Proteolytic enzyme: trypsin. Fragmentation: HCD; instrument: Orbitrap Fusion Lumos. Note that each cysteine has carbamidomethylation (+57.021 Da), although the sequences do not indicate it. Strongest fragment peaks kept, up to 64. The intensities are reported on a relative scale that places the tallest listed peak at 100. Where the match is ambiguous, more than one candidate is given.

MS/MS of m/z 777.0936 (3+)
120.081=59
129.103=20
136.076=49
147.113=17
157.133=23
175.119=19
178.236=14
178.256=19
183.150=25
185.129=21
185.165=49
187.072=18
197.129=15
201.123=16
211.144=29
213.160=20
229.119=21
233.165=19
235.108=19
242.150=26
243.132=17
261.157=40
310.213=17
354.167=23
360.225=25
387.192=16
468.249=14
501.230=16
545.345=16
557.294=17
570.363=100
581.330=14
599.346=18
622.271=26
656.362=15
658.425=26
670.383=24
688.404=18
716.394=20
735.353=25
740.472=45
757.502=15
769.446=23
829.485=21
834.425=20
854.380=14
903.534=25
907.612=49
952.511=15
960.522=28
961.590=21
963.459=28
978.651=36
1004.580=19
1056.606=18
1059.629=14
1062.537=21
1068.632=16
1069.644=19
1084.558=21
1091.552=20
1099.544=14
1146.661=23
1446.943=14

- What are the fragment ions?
  - 147.113: y1 +K
- 261.157: y2 +N
- 360.225: y3 +V
- 570.363: y5 +PI
- 740.472: y7 +GI
- 903.534: y8 +Y
- 1004.580: y9 +T
- 1146.661: y11 +AA
- 185.129: b2 +LA
- 387.192: b4 +SD
- 599.346: b6 +LV
- 670.383: b7 +A
- 769.446: b8 +V
- 1084.558: b11 +GEE
- 129.103: y1-H2O
- 581.330: b6-H2O
- 157.133: a2
- 242.150: internal-VAA
- 310.213: internal-PIV
- 136.076: immonium Y

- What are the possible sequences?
  LASDLVAVGEEVAATYGIPIVNK
Estimated confidence: 0.99
Likely co-fragmented peptide: IDPALADAEGEAIVEVLDSEGSK, 3+, precursor 776.72. Ions: b2 229.119, y6 622.271, y7 735.353, y8 834.425, y10 1062.537